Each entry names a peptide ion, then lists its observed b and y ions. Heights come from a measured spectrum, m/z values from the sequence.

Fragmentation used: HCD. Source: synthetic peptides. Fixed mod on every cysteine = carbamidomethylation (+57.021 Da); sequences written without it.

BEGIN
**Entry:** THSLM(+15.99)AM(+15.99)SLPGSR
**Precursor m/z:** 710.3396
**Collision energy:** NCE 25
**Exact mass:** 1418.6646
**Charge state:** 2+
239.114 | 100 (b2)
416.225 | 96 (y4)
1181.565 | 91 (y11)
1004.454 | 57 (b9)
981.449 | 26 (y9)
326.146 | 23 (b3)
834.414 | 19 (y8)
586.265 | 17 (b5)
659.816 | 16 (y12^2+)
1094.533 | 16 (y10)
529.309 | 8 (y5)
804.338 | 8 (b7)
175.119 | 7 (y1)
616.341 | 7 (y6)
439.230 | 6 (b4)
1245.560 | 6 (b12)
491.228 | 5 (y9^2+)
END

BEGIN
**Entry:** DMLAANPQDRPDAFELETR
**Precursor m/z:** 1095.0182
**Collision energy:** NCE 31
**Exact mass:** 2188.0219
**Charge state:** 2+
617.315 | 100 (y10^2+)
1037.505 | 87 (y18^2+)
865.441 | 64 (y7)
276.167 | 61 (y2)
175.119 | 39 (y1)
1324.595 | 36 (b12)
1077.521 | 28 (y9)
518.293 | 21 (y4)
360.159 | 19 (b3)
787.384 | 18 (y13^2+)
247.075 | 16 (b2)
980.468 | 16 (y8)
1233.622 | 16 (y10)
431.196 | 15 (b4)
1671.743 | 11 (b15)
1913.870 | 11 (b17)
502.233 | 8 (b5)
1112.515 | 8 (b10)
794.404 | 6 (y6)
836.375 | 6 (b15^2+)
844.405 | 6 (y14^2+)
971.984 | 6 (y17^2+)
1209.568 | 5 (b11)
616.276 | 4 (b6)
915.442 | 4 (y16^2+)
956.414 | 4 (b9)
1348.649 | 4 (y11)
405.209 | 3 (y3)
713.329 | 3 (b7)
1542.701 | 3 (b14)
647.336 | 2 (y5)
674.828 | 2 (y11^2+)
841.387 | 2 (b8)
879.924 | 2 (y15^2+)
1395.632 | 2 (b13)
1573.760 | 2 (y13)
END

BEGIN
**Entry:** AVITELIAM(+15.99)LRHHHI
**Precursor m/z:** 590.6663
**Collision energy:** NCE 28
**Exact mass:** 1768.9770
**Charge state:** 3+
743.901 | 100 (y12^2+)
800.443 | 91 (y13^2+)
693.377 | 45 (y11^2+)
171.113 | 29 (b2)
628.856 | 24 (y10^2+)
572.314 | 14 (y9^2+)
269.161 | 8 (y2)
515.772 | 7 (y8^2+)
284.197 | 6 (b3)
132.102 | 4 (y1)
406.220 | 4 (y3)
627.371 | 3 (b6)
385.245 | 2 (b4)
849.977 | 2 (y14^2+)
END

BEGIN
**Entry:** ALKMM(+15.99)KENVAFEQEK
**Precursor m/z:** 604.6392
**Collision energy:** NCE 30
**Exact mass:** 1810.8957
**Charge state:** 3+
751.362 | 100 (y6)
680.325 | 60 (y5)
814.395 | 43 (y13^2+)
750.347 | 42 (y12^2+)
147.113 | 25 (y1)
185.128 | 19 (b2)
533.257 | 19 (y4)
850.430 | 15 (y7)
684.827 | 13 (y11^2+)
276.155 | 12 (y2)
404.214 | 12 (y3)
481.744 | 12 (b8^2+)
964.473 | 12 (y8)
424.722 | 10 (b7^2+)
531.278 | 9 (b9^2+)
611.309 | 9 (y10^2+)
444.264 | 7 (b4)
566.796 | 7 (b10^2+)
591.299 | 7 (b5)
768.881 | 6 (b13^2+)
833.402 | 6 (b14^2+)
1093.516 | 6 (y9)
425.719 | 4 (y7^2+)
704.852 | 4 (b12^2+)
313.223 | 3 (b3)
340.666 | 3 (y5^2+)
482.740 | 3 (y8^2+)
640.331 | 3 (b11^2+)
848.437 | 3 (b7)
962.480 | 3 (b8)
1061.548 | 1 (b9)
END

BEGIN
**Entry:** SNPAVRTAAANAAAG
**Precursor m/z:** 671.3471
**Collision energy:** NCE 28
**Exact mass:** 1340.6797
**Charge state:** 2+
562.794 | 100 (b12^2+)
598.313 | 37 (b13^2+)
527.275 | 34 (b11^2+)
939.501 | 17 (b10)
202.082 | 14 (b2)
1124.581 | 13 (b12)
868.464 | 12 (b9)
1053.544 | 11 (b11)
570.810 | 9 (y13^2+)
633.831 | 9 (b14^2+)
797.426 | 9 (b8)
147.076 | 8 (y2)
218.114 | 7 (y3)
1140.612 | 7 (y13)
1195.618 | 7 (b13)
470.254 | 6 (b10^2+)
545.268 | 5 (y7)
873.454 | 5 (y10)
370.172 | 4 (b4)
289.151 | 3 (y4)
726.389 | 3 (b7)
972.522 | 3 (y11)
299.135 | 2 (b3)
403.194 | 2 (y5)
434.735 | 2 (b9^2+)
469.241 | 2 (b5)
474.231 | 2 (y6)
616.305 | 1 (y8)
1043.559 | 1 (y12)
END

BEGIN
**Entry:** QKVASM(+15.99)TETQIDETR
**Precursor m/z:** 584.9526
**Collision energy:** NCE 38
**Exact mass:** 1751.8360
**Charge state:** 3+
633.320 | 100 (y5)
520.236 | 93 (y4)
862.427 | 92 (y7)
276.167 | 72 (y2)
405.209 | 59 (y3)
761.379 | 47 (y6)
175.119 | 32 (y1)
762.381 | 16 (b7)
991.469 | 13 (y8)
356.229 | 11 (b3)
1092.517 | 9 (y9)
992.472 | 8 (b9)
427.266 | 3 (b4)
257.161 | 2 (b2)
331.171 | 2 (b6^2+)
891.424 | 2 (b8)
END

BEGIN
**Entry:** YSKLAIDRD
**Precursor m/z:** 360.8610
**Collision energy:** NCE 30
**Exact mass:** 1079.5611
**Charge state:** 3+
702.378 | 100 (y6)
589.294 | 88 (y5)
405.173 | 82 (y3)
518.257 | 57 (y4)
290.146 | 49 (y2)
474.269 | 13 (b8^2+)
459.256 | 11 (y8^2+)
415.740 | 9 (y7^2+)
563.319 | 9 (b5)
492.282 | 6 (b4)
251.103 | 3 (b2)
259.632 | 3 (y4^2+)
379.198 | 3 (b3)
END

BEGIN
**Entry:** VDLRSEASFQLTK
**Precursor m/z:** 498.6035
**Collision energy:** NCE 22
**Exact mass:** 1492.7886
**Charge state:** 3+
697.867 | 100 (y12^2+)
640.354 | 68 (y11^2+)
723.404 | 14 (y6)
215.103 | 13 (b2)
636.372 | 11 (y5)
350.685 | 6 (b6^2+)
386.203 | 6 (b7^2+)
700.362 | 6 (b6)
771.400 | 6 (b7)
362.205 | 5 (y6^2+)
583.812 | 5 (y10^2+)
794.441 | 5 (y7)
361.245 | 4 (y3)
858.432 | 4 (b8)
147.113 | 3 (y1)
248.160 | 3 (y2)
318.689 | 3 (y5^2+)
429.719 | 3 (b8^2+)
397.724 | 2 (y7^2+)
567.283 | 2 (b10^2+)
623.825 | 2 (b11^2+)
674.349 | 2 (b12^2+)
END

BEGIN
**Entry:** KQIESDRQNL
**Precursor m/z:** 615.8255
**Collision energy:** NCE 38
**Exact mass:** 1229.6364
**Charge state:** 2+
974.490 | 100 (y8)
861.406 | 70 (y7)
1102.549 | 46 (y9)
732.363 | 35 (y6)
530.305 | 22 (y4)
257.161 | 10 (b2)
370.245 | 6 (b3)
645.331 | 5 (y5)
701.346 | 3 (b6)
550.278 | 2 (b9^2+)
857.448 | 2 (b7)
246.145 | 1 (y2)
499.287 | 1 (b4)
END